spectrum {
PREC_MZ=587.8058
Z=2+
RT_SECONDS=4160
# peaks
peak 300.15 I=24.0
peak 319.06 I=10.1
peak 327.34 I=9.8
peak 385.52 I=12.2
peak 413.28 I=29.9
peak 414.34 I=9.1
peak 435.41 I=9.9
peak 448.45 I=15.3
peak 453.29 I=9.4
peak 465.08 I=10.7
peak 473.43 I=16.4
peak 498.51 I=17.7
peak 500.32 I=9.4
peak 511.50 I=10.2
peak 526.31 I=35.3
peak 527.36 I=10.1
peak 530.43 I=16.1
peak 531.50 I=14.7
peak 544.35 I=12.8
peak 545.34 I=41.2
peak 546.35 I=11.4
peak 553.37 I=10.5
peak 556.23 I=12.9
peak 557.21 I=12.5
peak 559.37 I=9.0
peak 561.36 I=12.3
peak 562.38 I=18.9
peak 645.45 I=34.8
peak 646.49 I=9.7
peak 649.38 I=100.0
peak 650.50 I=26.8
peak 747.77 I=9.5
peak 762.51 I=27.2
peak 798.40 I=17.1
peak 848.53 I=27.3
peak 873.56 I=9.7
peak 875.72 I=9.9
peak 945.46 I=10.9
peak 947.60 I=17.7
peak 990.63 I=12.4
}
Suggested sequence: ALDLISNESGR
Estimated confidence: almost certain
Calculated mass: 1173.5990 Da
Cleavages seen: 7 of 10
Measured neutral mass: 1173.597 Da
Order not fixed by the main ion series: A1-L2, S9-R11
Labelled peaks:
m/z 300.15: b3
m/z 319.06: y3
m/z 413.28: b4
m/z 414.34: b4+i
m/z 448.45: y4
m/z 526.31: b5
m/z 527.36: b5+i
m/z 544.35: y5-H2O
m/z 545.34: y5-NH3
m/z 546.35: y5-NH3+i
m/z 562.38: y5
m/z 649.38: y6
m/z 650.50: y6+i
m/z 762.51: y7
m/z 875.72: y8
m/z 990.63: y9

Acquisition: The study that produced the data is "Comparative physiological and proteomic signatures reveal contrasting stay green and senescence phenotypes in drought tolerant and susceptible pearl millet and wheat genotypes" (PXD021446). Species listed for the study: Triticum aestivum and [Pennisetum] glaucum subsp. monodii. The sample: extract: total protein, SDS-PAGE pre-fractionated, in-gel tryptic digest. The peptides result from digestion with trypsin. Fragmentation: CID; instrument: LTQ Orbitrap Elite. MS2 resolution: low (0.5 m/z tolerance).